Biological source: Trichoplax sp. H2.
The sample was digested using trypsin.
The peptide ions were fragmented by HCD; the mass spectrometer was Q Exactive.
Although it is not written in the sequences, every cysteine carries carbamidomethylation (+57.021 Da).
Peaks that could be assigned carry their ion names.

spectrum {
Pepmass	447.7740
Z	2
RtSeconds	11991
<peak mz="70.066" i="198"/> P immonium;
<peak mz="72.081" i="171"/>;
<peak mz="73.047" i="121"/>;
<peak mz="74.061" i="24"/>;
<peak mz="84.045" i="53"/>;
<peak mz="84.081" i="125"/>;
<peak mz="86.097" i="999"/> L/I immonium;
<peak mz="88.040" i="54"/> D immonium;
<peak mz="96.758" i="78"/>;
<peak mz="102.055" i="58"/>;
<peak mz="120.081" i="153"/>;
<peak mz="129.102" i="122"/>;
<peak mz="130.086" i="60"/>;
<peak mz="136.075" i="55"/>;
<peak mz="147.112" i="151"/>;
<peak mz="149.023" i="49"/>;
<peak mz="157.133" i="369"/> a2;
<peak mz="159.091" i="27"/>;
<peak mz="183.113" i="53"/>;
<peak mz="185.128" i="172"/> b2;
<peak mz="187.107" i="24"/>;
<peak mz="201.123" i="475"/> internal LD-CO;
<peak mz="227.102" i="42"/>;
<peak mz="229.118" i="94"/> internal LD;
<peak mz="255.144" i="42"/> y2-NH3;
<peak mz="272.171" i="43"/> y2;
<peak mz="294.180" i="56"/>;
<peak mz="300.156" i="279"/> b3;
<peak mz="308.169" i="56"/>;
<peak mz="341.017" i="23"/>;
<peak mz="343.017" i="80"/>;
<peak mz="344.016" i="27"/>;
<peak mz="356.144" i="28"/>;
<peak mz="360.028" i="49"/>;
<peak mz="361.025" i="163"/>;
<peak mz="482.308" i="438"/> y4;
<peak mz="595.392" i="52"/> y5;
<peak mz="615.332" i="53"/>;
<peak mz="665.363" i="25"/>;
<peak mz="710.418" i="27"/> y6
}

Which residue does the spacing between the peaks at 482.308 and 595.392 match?
The gap is 113.084, which matches leucine or isoleucine (L/I), residue mass 113.084.

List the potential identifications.
ALDIPLPR
Probability: 0.98